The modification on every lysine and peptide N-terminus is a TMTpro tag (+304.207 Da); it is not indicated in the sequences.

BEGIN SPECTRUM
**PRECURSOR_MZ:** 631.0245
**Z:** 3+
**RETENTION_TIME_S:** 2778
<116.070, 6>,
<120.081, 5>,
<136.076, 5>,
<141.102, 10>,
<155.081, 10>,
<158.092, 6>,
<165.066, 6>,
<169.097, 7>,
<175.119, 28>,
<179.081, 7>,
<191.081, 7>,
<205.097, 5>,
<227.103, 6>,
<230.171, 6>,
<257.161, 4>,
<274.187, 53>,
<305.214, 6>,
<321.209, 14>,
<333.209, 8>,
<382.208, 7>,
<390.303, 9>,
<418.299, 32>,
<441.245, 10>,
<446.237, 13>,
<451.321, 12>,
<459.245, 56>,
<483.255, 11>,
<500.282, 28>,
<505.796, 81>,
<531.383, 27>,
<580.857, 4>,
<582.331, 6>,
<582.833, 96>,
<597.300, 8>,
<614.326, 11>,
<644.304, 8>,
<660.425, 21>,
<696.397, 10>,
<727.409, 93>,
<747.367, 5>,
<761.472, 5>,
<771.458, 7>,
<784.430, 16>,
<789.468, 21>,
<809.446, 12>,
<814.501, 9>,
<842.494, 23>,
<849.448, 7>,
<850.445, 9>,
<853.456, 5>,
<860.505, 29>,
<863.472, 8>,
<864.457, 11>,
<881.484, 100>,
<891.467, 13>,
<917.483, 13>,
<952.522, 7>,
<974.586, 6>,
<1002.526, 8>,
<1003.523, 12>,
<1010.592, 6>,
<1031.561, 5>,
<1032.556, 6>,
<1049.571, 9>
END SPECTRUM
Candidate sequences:
1. IIEE[-18.0106]APAPGINPEVR (moderate)
What each peak is:
int AP-CO: 141.102
int PG: 155.081
y1-NH3: 158.092
int AP: 169.097
y1: 175.119
int PE: 227.103
y2-NH3: 257.161
y2: 274.187
cleaved tag: 305.214
int PGIN: 382.208
a1: 390.303
b1: 418.299
y8²⁺: 441.245
y4-NH3: 483.255
y4: 500.282
b2: 531.383
y5-NH3: 597.300
y5: 614.326
b3: 660.425
y6: 727.409
b4: 771.458
y7: 784.430
a5: 814.501
b5: 842.494
y8-H2O: 863.472
y8-NH3: 864.457
y8: 881.484
y9: 952.522
b7: 1010.592
y10-H2O: 1031.561
y10-NH3: 1032.556
y10: 1049.571

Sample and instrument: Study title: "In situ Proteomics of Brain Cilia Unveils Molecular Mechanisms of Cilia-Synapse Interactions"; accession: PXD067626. Species of origin: Mus musculus. Cleaved with trypsin. Fragmentation technique: HCD.